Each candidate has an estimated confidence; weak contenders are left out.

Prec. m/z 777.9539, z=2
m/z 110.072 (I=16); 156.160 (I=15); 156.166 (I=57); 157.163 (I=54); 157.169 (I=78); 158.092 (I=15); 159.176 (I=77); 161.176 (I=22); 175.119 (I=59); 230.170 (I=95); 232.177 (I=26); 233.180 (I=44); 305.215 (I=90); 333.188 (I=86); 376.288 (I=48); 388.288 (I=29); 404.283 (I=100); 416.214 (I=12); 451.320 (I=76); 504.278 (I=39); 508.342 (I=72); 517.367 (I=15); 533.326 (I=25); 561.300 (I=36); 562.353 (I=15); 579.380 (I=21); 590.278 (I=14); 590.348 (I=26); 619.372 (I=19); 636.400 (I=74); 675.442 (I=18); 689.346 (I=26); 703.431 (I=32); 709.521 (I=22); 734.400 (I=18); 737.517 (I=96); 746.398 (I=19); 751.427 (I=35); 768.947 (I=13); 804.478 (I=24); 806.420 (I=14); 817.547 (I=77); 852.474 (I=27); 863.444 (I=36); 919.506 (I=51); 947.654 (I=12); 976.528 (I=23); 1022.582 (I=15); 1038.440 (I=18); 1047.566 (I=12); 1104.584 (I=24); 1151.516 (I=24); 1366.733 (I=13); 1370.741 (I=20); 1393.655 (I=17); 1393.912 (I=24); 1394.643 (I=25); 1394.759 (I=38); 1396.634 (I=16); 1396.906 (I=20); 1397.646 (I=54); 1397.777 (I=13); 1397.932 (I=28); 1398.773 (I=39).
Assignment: (tmtpro)-VEGITN(deam)QGK(tmtpro) (secure)
Modifications: a TMTpro tag on the N-terminus, deamidation on N6 and a TMTpro tag on K9; Chemical formula: C55[13C]14H117N13[15N]4O22; Theoretical neutral mass: 1553.8910 Da; Precursor mass error: +1.4 ppm; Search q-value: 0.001; Organism: Homo sapiens; Neutral mass: 1553.893 Da
Peak annotations: intact tag (305.22), a1 (376.29), b1 (404.28), y1 (451.32), y2 (508.34), b2 (533.33), a3 (562.35), b3 (590.35), y3-NH3 (619.37), y3 (636.40), b4 (703.43), y4-NH3 (734.40), y4 (751.43), p-H2O^2+ (768.95), b5 (804.48), y5 (852.47), b6 (919.51), y7 (1022.58), b7 (1047.57), b8 (1104.58)

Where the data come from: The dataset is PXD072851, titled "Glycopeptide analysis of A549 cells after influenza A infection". Cells lysed in strong lysis buffer, trypsin digestion, TMT labelling, glycopeptide enrichment with phenylboronic acid beads (glyco proteome), off-line pre-fractionation, nano-LC-MS/MS on Orbitrap (Q Exactive Plus / Exploris 480). Sample details: organism: Homo sapiens; influenza A virus; strain: A549; material: cells; fraction: F14. For digestion, trypsin was used. Precursors were fragmented using HCD.